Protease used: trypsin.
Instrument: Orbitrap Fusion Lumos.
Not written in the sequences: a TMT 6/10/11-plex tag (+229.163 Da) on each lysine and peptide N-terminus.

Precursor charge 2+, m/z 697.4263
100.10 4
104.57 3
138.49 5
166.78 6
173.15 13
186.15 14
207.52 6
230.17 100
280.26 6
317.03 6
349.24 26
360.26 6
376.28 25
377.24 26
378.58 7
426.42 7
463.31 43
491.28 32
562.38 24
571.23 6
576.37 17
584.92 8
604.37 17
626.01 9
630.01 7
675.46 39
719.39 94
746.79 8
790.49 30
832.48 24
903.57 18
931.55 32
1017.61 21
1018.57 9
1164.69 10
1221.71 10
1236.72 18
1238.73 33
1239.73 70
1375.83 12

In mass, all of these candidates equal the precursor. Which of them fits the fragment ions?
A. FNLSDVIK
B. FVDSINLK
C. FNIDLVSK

Select C (FNIDLVSK). b and y ions matched in the spectrum: 8 for A, 4 for B and 13 for C.

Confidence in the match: high
Fragment matches:
m/z 230.17: tag ion
m/z 349.24: a1
m/z 376.28: y1
m/z 377.24: b1
m/z 463.31: y2
m/z 491.28: b2
m/z 562.38: y3
m/z 576.37: a3
m/z 604.37: b3
m/z 675.46: y4
m/z 719.39: b4
m/z 790.49: y5
m/z 832.48: b5
m/z 903.57: y6
m/z 931.55: b6
m/z 1017.61: y7